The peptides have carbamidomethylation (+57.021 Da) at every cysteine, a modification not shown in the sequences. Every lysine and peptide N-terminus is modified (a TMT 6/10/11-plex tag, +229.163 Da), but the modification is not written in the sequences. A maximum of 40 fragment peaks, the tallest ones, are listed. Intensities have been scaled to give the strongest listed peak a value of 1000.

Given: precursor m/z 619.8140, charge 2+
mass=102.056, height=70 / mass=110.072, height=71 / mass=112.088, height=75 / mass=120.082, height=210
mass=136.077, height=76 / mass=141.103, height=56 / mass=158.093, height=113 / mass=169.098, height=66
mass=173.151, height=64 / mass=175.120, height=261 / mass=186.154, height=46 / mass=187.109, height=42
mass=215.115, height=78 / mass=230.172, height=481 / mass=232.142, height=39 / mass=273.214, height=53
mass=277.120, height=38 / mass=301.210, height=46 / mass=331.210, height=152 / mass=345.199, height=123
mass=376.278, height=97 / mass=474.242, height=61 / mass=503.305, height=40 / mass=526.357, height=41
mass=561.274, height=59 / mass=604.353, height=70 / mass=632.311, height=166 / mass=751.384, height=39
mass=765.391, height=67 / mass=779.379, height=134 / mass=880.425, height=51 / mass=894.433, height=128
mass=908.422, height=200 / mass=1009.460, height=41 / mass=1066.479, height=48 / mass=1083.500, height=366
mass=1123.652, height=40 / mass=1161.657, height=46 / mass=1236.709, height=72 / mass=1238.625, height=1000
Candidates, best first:
#1 DESAFEVGR [very high, 99%]
Chemical formula: C50[13C]4H84N13[15N]O19
Matched intensity: 71%
Bonds covered: 8 of 8
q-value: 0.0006
Protein: Poly(3-hydroxyalkanoate) polymerase subunit PhaC (phaC, P23608)
Residues: 199-207
Organism: Cupriavidus necator
Peptide ends: one end was not made by the enzyme
Peak identities:
E immonium 102.056
R-NH3 immonium 112.088
F immonium 120.082
y1-NH3 158.093
y1 175.120
y2-NH3 215.115
tag ion 230.172
y2 232.142
y3 331.210
b1 345.199
b2 474.242
b3 561.274
b4 632.311
a5 751.384
y7 765.391
b5 779.379
a6 880.425
y8 894.433
b6 908.422
parent 1238.625

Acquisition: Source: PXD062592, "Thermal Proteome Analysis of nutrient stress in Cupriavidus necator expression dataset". The sample was taken from Cupriavidus necator H16. Protease: trypsin. The mass spectrometer used for acquisition was Q Exactive. The software merged each recognised isotope cluster into one peak at charge 1.